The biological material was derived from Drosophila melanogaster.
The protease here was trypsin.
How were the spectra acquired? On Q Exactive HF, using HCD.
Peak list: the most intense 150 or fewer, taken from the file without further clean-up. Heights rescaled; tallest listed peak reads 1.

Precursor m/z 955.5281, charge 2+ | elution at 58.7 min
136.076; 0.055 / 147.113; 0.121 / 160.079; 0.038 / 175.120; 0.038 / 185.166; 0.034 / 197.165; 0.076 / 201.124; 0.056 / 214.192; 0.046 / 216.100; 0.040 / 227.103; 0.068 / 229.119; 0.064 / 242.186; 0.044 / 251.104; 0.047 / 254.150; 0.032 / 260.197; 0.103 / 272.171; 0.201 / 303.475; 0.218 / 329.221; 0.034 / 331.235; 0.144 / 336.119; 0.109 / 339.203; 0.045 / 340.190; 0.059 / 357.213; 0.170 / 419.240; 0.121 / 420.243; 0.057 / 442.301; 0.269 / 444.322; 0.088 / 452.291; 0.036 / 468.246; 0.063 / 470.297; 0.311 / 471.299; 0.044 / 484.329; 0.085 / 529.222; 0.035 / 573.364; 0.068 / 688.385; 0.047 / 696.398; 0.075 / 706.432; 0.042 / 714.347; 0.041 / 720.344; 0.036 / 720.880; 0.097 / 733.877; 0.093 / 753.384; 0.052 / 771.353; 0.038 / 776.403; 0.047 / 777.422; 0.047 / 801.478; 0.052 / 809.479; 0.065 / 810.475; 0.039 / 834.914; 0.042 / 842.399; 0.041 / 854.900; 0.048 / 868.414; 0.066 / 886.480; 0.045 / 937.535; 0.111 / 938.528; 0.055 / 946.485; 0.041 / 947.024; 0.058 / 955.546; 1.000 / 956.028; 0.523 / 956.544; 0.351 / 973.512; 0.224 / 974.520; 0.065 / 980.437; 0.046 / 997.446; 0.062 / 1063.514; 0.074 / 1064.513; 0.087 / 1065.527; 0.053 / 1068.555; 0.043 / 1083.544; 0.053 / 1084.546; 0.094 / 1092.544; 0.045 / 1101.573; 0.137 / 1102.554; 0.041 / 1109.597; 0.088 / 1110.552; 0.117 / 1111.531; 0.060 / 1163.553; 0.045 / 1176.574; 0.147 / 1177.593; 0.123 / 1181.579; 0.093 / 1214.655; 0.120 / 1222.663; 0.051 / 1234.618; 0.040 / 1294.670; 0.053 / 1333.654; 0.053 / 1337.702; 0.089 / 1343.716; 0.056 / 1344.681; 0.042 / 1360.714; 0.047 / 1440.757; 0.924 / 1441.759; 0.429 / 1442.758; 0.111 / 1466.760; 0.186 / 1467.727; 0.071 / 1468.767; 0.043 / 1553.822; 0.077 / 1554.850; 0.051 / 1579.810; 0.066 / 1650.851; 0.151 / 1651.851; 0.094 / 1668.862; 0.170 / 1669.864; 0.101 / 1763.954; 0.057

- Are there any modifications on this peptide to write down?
  No modification to report.

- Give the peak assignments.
  y1 (147.113), int ID-CO (201.124), a2 (214.192), int PE (227.103), int ID (229.119), b2 (242.186), y2 (260.197), a3 (329.221), y3 (331.235), b3-H2O (339.203), b3-NH3 (340.190), b3 (357.213), a4 (442.301), y4 (444.322), b4-H2O (452.291), int PELQ (468.246), b4 (470.297), b4 M+1 (471.299), y5 (573.364), y6 (688.385), b6 (696.398), y13(2+) (720.880), b13(2+) (733.877), y14(2+) (777.422), y7 (801.478), b7 (809.479), b7 M+1 (810.475), b8 (937.535), p-NH3(2+) (947.024), y9 (973.512), y9 M+1 (974.520), y10-NH3 (1084.546), b10-NH3 (1092.544), y10 (1101.573), b10 (1109.597), y11 (1214.655), b11 (1222.663), b12 (1337.702), y12 (1343.716), y13 (1440.757), y13 M+1 (1441.759), y13 M+2 (1442.758), b13 (1466.760), y14 (1553.822), b14 (1579.810), b15 (1650.851), b15 M+1 (1651.851), y15 (1668.862), y15 M+1 (1669.864), b16 (1763.954)

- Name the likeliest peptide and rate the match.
  1. KIDLPELQGDIDEIAIK (almost certain)

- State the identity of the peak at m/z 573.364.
  m/z 573.364 corresponds to y5, i.e. the last 5 residues (EIAIK), charge 1+.

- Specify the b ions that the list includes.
  b2, b3, b4, b6, b7, b8, b10, b11, b12, b13, b14, b15 and b16.

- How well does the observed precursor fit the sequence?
  The calculated m/z comes out at 955.5277, for an error of +0.4 ppm.

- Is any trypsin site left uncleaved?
  Yes, 1: after K1.